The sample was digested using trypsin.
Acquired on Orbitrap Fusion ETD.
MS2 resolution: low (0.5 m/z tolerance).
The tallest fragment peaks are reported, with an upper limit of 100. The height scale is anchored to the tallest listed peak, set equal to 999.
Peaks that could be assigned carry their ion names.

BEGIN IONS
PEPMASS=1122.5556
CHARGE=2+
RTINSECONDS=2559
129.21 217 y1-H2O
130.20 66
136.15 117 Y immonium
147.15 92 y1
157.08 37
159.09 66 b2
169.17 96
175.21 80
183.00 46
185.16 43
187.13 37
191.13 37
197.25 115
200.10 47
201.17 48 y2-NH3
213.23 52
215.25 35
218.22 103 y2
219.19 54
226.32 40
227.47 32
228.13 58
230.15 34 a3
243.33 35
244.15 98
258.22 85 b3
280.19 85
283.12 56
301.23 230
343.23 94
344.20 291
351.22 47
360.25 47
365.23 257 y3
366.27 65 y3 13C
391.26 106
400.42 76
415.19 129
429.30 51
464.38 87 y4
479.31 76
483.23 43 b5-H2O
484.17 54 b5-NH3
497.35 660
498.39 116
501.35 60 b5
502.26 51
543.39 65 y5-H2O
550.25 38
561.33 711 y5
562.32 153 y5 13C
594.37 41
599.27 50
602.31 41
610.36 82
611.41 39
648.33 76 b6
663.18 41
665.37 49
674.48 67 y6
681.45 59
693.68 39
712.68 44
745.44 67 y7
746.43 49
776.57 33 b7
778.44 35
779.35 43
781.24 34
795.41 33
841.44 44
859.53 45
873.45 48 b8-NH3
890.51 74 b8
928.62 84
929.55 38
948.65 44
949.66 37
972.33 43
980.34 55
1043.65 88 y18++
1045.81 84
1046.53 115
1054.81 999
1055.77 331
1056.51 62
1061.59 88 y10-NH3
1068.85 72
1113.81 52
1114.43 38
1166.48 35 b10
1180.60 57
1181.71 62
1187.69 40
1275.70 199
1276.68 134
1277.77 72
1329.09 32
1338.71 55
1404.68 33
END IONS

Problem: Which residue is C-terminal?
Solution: The residue is lysine (K).

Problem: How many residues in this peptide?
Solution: Length: 20 residues.

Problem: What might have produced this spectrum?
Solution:
  SAVQDFKNEM[Oxidation]GYIAIPVM[Oxidation]AK	very strong, 99%

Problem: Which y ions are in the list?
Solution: y1, y2, y3, y4, y5, y6, y7 and y18.